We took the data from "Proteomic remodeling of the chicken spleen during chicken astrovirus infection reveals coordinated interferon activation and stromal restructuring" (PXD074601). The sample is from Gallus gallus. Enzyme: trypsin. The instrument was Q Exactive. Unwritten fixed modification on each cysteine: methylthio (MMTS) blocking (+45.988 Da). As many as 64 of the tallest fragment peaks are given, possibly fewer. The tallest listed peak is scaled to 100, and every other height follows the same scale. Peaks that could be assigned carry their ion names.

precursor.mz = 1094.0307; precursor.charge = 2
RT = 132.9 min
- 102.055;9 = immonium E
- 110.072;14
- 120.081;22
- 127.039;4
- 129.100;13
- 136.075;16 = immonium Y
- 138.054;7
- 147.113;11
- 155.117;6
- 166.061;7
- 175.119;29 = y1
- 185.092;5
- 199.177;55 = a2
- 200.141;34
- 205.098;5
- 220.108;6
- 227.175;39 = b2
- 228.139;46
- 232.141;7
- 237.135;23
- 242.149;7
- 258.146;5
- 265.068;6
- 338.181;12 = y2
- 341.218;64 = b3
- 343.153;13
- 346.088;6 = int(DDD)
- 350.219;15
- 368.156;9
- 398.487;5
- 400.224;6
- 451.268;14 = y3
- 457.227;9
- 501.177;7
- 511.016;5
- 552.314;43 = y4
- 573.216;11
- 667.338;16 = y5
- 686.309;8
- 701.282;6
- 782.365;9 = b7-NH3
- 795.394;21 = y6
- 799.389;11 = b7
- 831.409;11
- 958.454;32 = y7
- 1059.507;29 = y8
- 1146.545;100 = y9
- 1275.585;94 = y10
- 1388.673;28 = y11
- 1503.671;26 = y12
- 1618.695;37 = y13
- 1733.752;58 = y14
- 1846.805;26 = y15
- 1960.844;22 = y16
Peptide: LINLDDDLESTYQDTLYR [99%]
PTMs: none
Formula: C95H147N23O36
Share of listed intensity explained: 71%
Bonds covered: 16 of 17
Neutral mass: 2186.047 Da
Termini: one end was not made by the enzyme
Order not shown by the fragments: none